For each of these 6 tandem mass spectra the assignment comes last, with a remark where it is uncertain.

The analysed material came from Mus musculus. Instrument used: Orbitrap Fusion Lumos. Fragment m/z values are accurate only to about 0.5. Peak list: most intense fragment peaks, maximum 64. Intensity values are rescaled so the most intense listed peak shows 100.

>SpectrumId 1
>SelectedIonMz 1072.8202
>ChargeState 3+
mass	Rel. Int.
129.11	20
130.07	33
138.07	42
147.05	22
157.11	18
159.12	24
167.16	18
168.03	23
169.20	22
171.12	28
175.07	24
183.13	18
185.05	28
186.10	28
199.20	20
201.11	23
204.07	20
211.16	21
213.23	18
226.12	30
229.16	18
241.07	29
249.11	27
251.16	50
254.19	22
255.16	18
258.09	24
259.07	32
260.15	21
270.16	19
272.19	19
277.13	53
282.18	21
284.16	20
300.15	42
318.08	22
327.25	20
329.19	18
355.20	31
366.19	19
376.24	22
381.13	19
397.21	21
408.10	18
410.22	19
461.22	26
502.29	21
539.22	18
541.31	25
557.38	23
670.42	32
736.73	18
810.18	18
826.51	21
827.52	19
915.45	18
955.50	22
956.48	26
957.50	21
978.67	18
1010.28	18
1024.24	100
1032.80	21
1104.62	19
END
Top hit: unassigned

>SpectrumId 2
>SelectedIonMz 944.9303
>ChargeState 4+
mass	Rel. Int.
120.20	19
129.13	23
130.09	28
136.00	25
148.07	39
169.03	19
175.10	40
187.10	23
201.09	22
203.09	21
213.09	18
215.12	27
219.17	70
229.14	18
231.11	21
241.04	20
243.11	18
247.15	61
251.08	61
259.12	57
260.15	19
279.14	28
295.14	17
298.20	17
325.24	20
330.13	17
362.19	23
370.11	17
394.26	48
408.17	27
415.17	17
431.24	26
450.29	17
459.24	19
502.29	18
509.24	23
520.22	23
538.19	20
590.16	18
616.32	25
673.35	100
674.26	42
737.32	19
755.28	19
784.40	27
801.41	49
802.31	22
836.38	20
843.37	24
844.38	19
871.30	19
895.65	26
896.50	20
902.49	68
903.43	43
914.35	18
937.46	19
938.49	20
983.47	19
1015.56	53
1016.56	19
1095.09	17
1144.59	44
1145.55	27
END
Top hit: VFFMDDVEVTES[+79.9663]PARPESPGNTFELTQGNAQQR (0.55); or VFFMDDVEVTESPARPES[+79.9663]PGNTFELTQGNAQQR (0.20); or VFFMDDVEVT[+79.9663]ESPARPESPGNTFELTQGNAQQR (0.10)
Fragment ions for the leading candidate: y1 = 175.10 | y3 = 431.24 | y4 = 502.29 | y5 = 616.32 | y6 = 673.35 | y7 = 801.41 | y8 = 902.49 | y9 = 1015.56 | y10 = 1144.59 | b2 = 247.15 | b3 = 394.26 | b6 = 755.28 | b8 = 983.47 | y7-NH3 = 784.40 | b2-H2O = 229.14 | b6-H2O = 737.32 | b7-H2O = 836.38 | a2 = 219.17 | imm. F = 120.20 | y6+i = 674.26 | y7+i = 802.31 | y8+i = 903.43 | y9+i = 1016.56 | y10+i = 1145.55

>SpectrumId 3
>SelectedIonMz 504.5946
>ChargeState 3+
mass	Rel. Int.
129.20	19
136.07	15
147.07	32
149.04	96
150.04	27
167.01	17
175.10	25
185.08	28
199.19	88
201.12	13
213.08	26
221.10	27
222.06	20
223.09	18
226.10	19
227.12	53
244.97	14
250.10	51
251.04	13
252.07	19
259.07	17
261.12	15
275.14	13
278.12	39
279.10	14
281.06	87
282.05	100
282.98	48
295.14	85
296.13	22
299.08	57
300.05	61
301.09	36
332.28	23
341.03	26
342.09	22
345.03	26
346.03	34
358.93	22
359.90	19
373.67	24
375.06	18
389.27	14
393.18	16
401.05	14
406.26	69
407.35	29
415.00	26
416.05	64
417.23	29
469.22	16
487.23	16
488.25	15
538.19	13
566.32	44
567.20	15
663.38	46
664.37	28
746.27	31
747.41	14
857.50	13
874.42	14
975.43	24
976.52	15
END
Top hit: ILIVTQT[+79.9663]PPYMR (0.90); or ILIVT[+79.9663]QTPPYMR (0.05)
Fragment ions for the leading candidate: y1 = 175.10 | y3 = 469.22 | y4 = 566.32 | y5 = 663.38 | y5^2 = 332.28 | b2 = 227.12 | y7-H3PO4 = 874.42 | a2 = 199.19 | imm. Y = 136.07 | y4+i = 567.20

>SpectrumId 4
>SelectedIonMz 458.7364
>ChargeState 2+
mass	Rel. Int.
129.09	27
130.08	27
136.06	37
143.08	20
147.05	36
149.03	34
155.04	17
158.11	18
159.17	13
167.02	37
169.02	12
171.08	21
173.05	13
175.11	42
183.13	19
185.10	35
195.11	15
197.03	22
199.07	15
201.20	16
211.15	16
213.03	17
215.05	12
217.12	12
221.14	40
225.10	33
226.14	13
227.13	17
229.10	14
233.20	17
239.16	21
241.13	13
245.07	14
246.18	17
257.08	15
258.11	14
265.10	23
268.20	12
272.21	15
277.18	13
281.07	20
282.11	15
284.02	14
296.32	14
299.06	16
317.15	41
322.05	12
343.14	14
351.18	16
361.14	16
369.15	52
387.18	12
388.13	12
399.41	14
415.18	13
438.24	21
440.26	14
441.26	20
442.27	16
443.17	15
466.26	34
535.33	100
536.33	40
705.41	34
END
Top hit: LS[+79.9663]LGPPPR (0.99)
Fragment ions: y1 = 175.11 | y2 = 272.21 | y3 = 369.15 | y4 = 466.26 | b2 = 281.07 | y1-NH3 = 158.11 | y3-H2O = 351.18 | y7-H3PO4 = 705.41 | b2-H3PO4 = 183.13 | b3-H3PO4 = 296.32

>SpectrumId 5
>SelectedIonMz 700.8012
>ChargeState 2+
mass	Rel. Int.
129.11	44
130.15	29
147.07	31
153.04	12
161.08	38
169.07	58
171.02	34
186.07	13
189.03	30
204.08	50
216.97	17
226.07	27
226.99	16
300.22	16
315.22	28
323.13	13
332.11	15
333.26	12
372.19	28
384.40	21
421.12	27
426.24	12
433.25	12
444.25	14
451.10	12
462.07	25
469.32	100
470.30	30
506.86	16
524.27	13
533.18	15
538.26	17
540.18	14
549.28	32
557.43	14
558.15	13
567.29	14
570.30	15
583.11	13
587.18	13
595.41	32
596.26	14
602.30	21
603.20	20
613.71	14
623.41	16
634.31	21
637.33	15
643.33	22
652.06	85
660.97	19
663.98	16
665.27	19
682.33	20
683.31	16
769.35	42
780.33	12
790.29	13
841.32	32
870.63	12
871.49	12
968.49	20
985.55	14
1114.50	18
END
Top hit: TSEDTSSGS[+79.9663]PPKK (0.90); or TSEDTSS[+79.9663]GSPPKK (0.10)
Fragment ions for the leading candidate: y1 = 147.07 | y3 = 372.19 | y4 = 469.32 | y7 = 780.33 | y9 = 968.49 | b2 = 189.03 | b4 = 433.25 | y1-H2O = 129.11 | y5-H3PO4 = 538.26 | y6-H3PO4 = 595.41 | y7-H3PO4 = 682.33 | y8-H3PO4 = 769.35 | y10-H3PO4 = 985.55 | y11-H3PO4 = 1114.50 | b2-H2O = 171.02 | a2 = 161.08 | precursor-H3PO4^2 = 652.06 | y4+i = 470.30 | y6-H3PO4+i = 596.26

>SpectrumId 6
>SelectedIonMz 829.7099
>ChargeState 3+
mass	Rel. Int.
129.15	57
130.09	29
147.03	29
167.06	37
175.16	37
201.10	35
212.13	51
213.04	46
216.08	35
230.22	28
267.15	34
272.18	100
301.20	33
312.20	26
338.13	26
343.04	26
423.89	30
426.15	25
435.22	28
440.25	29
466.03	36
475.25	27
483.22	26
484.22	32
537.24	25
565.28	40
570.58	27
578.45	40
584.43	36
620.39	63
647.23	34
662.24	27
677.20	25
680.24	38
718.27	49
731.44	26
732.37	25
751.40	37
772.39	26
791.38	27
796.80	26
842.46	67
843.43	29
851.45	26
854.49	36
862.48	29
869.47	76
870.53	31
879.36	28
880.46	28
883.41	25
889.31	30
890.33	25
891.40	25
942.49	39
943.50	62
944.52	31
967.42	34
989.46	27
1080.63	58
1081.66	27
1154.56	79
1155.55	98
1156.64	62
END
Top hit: EHANIDAQSGSQAPNPSTTIS[+79.9663]PGK (0.80); or EHANIDAQSGSQAPNPSTT[+79.9663]ISPGK (0.15)
Fragment ions for the leading candidate: y1 = 147.03 | y3 = 301.20 | y9 = 967.42 | b2 = 267.15 | b3 = 338.13 | b5 = 565.28 | b6 = 680.24 | b7 = 751.40 | b8 = 879.36 | b8^2 = 440.25 | y1-H2O = 129.15 | y5-H3PO4 = 483.22 | y6-H3PO4 = 584.43 | y8-H3PO4 = 772.39 | y11-H3PO4 = 1080.63 | b6-H2O = 662.24 | b8-NH3 = 862.48 | a5 = 537.24 | a8 = 851.45 | b4-NH3 or y9-H3PO4^2 = 435.22